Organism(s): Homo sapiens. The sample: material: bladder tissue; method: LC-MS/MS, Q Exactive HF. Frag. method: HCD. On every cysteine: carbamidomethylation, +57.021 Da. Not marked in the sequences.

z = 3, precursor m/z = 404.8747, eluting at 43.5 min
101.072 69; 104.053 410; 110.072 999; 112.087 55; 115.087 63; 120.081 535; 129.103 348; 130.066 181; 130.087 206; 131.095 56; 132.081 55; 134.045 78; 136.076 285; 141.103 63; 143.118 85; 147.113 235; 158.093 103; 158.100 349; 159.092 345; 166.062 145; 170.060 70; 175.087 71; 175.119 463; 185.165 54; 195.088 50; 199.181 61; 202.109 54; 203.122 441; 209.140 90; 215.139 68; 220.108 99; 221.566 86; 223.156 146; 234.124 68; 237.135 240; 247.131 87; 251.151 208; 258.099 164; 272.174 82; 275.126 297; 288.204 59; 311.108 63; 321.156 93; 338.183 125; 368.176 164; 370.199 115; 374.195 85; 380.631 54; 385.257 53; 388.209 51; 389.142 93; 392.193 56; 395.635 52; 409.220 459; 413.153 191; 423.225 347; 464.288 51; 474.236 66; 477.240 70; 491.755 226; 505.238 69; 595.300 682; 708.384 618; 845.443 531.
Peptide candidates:
#1 MVHHLWAYR, probability 0.99
Modified residues: none
Calculated mass: 1211.6022 Da
Explained intensity: 65%
Organism: Homo sapiens
Residues the ladder does not order: M1-V2
Fragment annotation:
101.072 69 [n/a]; 104.053 410 [imm. M]; 110.072 999 [imm. H]; 112.087 55 [imm. R-NH3]; 115.087 63 [n/a]; 120.081 535 [n/a]; 129.103 348 [n/a]; 130.066 181 [n/a]; 130.087 206 [n/a]; 131.095 56 [n/a]; 132.081 55 [n/a]; 134.045 78 [n/a]; 136.076 285 [imm. Y]; 141.103 63 [n/a]; 143.118 85 [n/a]; 147.113 235 [n/a]; 158.093 103 [y1-NH3]; 158.100 349 [n/a]; 159.092 345 [imm. W]; 166.062 145 [n/a]; 170.060 70 [n/a]; 175.087 71 [n/a]; 175.119 463 [y1]; 185.165 54 [n/a]; 195.088 50 [n/a]; 199.181 61 [n/a]; 202.109 54 [n/a]; 203.122 441 [a2]; 209.140 90 [internal VH-CO]; 215.139 68 [n/a]; 220.108 99 [n/a]; 221.566 86 [n/a]; 223.156 146 [internal HL-CO]; 234.124 68 [n/a]; 237.135 240 [internal VH]; 247.131 87 [internal HH-CO]; 251.151 208 [internal HL]; 258.099 164 [n/a]; 272.174 82 [n/a]; 275.126 297 [internal HH]; 288.204 59 [n/a]; 311.108 63 [n/a]; 321.156 93 [y2-NH3]; 338.183 125 [y2]; 368.176 164 [b3]; 370.199 115 [n/a]; 374.195 85 [internal VHH]; 380.631 54 [n/a]; 385.257 53 [n/a]; 388.209 51 [internal HHL]; 389.142 93 [n/a]; 392.193 56 [y3-NH3]; 395.635 52 [n/a]; 409.220 459 [y3]; 413.153 191 [n/a]; 423.225 347 [y6(2+)]; 464.288 51 [n/a]; 474.236 66 [n/a]; 477.240 70 [a4]; 491.755 226 [y7(2+)]; 505.238 69 [b4]; 595.300 682 [y4]; 708.384 618 [y5]; 845.443 531 [y6].